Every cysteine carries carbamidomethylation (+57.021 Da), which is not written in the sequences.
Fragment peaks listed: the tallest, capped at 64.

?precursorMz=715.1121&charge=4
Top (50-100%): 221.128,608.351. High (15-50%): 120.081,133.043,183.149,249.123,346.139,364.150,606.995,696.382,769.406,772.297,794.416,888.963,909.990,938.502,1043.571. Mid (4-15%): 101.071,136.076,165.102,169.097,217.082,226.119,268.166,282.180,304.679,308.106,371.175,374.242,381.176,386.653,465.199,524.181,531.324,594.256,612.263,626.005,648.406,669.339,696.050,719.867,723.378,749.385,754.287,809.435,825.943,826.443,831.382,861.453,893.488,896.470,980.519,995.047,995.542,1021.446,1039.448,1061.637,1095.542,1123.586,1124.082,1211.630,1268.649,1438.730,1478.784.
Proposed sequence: TFDTFCPLGPALVTKDSVADPHN(deam)LKI (confidence 0.90)
Modifications: deamidation on N23
Chemical formula: C129H201N31O40S
Monoisotopic mass: 2856.4368 Da
Matched intensity: 64%
Cleavages seen: 13 of 25
Observed mass: 2856.419 Da
Assignments: 120.081 immonium F; 133.043 immonium C(cam); 169.097 internal PA; 217.082 internal DT; 221.128 a2; 249.123 b2; 282.180 internal PAL; 304.679 y5-17^2; 308.106 internal FC; 346.139 b3-18; 364.150 b3; 465.199 b4; 594.256 b5-18; 606.995 y17^3; 612.263 b5; 626.005 y18^3; 669.339 y12^2; 696.050 y20^3; 696.382 y20^3+i; 719.867 y13^2; 749.385 y21^3; 754.287 b6-18; 769.406 y14^2; 772.297 b6; 825.943 y15^2; 826.443 y15^2+i; 861.453 y16^2; 909.990 y17^2; 938.502 y18^2; 995.047 y19^2; 995.542 y19^2+i; 1021.446 b9-18; 1039.448 b9; 1043.571 y20^2; 1123.586 y21^2; 1124.082 y21^2+i; 1438.730 y13

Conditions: Source organism: Homo sapiens. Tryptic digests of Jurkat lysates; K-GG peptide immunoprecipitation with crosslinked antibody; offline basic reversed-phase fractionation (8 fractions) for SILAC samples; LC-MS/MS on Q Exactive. Dissociation method: HCD.